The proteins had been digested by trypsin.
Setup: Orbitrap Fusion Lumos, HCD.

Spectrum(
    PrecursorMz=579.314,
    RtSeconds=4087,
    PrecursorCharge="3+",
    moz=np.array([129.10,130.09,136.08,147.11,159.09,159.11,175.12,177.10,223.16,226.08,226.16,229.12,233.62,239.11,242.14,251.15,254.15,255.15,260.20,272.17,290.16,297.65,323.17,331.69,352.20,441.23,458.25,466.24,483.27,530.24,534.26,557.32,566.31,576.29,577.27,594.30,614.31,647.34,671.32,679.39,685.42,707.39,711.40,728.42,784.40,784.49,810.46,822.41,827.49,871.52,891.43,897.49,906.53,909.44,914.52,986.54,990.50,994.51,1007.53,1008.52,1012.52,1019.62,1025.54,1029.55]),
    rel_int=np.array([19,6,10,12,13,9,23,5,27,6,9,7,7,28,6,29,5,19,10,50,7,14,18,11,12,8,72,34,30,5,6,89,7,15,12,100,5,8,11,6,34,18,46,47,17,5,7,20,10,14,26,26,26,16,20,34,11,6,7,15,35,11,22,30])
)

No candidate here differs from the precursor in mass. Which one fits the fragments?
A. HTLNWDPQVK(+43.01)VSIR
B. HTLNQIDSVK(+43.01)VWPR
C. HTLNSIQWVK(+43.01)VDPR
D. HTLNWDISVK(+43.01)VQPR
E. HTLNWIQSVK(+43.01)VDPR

B fits best. Looking at matched b and y ions, we get 5 for A, 18 for B, 6 for C, 6 for D and 6 for E.

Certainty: 0.90
Ion assignments:
mz,ion
594.30,b5
557.32,y4
458.25,y3
272.17,y2
728.42,y5
711.40,y5-NH3
1012.52,y8-NH3
466.24,b4
1029.55,y8
239.11,b2
891.43,b8-H2O
897.49,y7-NH3
175.12,y1
914.52,y7
822.41,b7
255.15,y2-NH3
707.39,b6
909.44,b8
1008.52,b9
576.29,b5-H2O
297.65,b5 2+
159.09,imm. W
577.27,b5-NH3
352.20,b3
990.50,b9-H2O
827.49,y6
441.23,y3-NH3
233.62,b4 2+
566.31,a5
229.12,int(ID)
810.46,y6-NH3
679.39,a6